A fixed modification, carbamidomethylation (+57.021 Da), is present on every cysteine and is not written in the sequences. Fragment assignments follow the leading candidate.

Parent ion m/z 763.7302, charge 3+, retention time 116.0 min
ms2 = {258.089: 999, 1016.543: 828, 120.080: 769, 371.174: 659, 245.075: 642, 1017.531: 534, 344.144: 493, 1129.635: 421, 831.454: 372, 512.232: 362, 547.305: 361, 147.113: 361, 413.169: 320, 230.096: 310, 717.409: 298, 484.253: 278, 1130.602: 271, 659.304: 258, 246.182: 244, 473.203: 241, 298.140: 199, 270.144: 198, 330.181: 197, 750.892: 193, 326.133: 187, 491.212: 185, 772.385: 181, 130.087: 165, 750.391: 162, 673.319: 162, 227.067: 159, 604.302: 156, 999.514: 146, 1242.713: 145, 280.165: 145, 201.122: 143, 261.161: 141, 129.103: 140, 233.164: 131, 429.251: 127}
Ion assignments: 147.11 y1, 246.18 y2, 547.31 y5, 717.41 y7, 831.45 y8, 1016.54 y10, 1129.64 y11, 1242.71 y12, 750.39 y14^2, 245.08 b2, 344.14 b3, 491.21 b4, 604.30 b5, 129.10 y1-18, 130.09 y1-17, 999.51 y10-17, 227.07 b2-18, 326.13 b3-18, 473.20 b4-18, 673.32 b6-18, 772.39 b7-18, 201.12 int. LS, 230.10 int. PC-28, 233.16 int. FL-28, 258.09 int. PC, 261.16 int. FL, 371.17 int. PCI, 120.08 F immonium, 750.89 y14^2 iso1
Putative peptide: EDVFLSVPCILGQNGISDVVK (confidence 99%)
Elemental formula: C101H165N25O33S; Theoretical neutral mass: 2288.1722 Da; Matched intensity: 76%; Backbone bonds with an ion: 13 of 20; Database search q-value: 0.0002; Observed mass: 2288.169 Da; Order not shown by the fragments: E1-D2, S6-V7, P8-C9, G12-Q13, G15-I16, S17-V19

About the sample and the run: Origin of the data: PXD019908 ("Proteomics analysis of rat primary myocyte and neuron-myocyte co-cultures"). The biological source of the sample is Rattus norvegicus. Sample conditions: material: neonatal cardiomyocyte and sympathetic neuron co-culture cells; treatment: co-culture with sympathetic stellate neurons. Digestion protease: trypsin. Measurements were performed with Q Exactive as the instrument.